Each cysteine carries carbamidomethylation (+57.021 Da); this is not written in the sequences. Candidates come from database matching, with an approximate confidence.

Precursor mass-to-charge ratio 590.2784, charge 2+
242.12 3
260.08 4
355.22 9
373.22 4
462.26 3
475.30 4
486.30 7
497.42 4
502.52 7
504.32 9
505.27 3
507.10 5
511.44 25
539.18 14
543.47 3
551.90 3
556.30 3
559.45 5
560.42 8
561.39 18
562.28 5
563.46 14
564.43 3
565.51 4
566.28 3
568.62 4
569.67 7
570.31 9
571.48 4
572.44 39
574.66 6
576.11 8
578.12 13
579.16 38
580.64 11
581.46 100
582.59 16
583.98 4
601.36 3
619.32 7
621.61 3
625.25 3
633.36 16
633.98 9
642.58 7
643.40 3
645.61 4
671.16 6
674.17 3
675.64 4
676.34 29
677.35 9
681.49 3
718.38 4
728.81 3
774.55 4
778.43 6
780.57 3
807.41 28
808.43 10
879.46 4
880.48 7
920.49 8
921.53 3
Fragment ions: 581.46 precursor-H2O 2+, 676.34 y6, 807.41 y7, 511.44 y9 2+, 561.39 y5, 808.43 y7 13C, 355.22 b4-H2O, 677.35 y6 13C, 504.32 b5, 920.49 y8, 486.30 b5-H2O, 619.32 b6, 562.28 y5 13C, 373.22 b4, 260.08 b3, 505.27 b5 13C, 242.12 b3-H2O, 921.53 y8 13C, 601.36 b6-H2O
First choice: SATLMDPAMSR
Match confidence: secure, 99%
Molecular formula: C47H82N14O17S2
Monoisotopic mass: 1178.5424 Da
Precursor mass error: -0.1 ppm
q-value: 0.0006
Organism: Chlamydomonas reinhardtii
Observed mass: 1178.542 Da

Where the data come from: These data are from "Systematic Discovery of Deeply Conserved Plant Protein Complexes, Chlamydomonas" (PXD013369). Derived from Chlamydomonas reinhardtii. Digest: trypsin. The fragment scans are low resolution (about ±0.5 m/z).